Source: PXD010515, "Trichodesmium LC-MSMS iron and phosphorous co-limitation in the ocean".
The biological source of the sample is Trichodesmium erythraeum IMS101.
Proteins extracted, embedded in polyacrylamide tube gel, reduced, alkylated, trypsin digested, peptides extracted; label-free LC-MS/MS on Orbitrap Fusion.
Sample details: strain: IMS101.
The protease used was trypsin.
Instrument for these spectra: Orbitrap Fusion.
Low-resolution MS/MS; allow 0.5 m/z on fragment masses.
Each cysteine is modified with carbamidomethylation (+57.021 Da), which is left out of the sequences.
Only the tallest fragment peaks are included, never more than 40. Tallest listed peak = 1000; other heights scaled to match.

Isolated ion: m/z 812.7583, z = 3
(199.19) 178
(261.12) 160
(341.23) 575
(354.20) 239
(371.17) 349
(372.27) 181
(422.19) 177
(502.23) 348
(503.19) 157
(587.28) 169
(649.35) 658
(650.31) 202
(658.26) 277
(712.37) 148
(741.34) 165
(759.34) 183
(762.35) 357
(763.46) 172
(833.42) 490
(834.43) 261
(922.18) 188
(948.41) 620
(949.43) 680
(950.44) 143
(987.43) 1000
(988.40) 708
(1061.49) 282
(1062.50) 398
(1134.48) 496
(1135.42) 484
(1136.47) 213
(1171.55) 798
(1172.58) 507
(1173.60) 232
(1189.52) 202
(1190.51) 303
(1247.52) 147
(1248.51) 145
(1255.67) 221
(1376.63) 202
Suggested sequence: TRDDVATLDFLQIDAIFMPVR, probability 0.99
Calculated monoisotopic mass: 2435.2519 Da
Precursor mass error: +0.5 ppm
Intensity explained: 57%
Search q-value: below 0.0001
Protein: DNA-directed RNA polymerase subunit alpha (rpoA, Q110D1)
Protein positions: 154-174
Protein's organism: Trichodesmium erythraeum
Peak annotations: 354.20 (y(3)-NH3); 371.17 (y(3)); 502.23 (y(4)); 503.19 (y(4) M+1); 587.28 (b(5)); 649.35 (y(5)); 650.31 (y(5) M+1); 658.26 (b(6)); 741.34 (b(7)-H2O); 759.34 (b(7)); 762.35 (y(6)); 763.46 (y(6) M+1); 833.42 (y(7)); 834.43 (y(7) M+1); 948.41 (y(8)); 987.43 (b(9)); 988.40 (b(9) M+1); 1061.49 (y(9)); 1134.48 (b(10)); 1189.52 (y(10)); 1247.52 (b(11)); 1248.51 (b(11) M+1)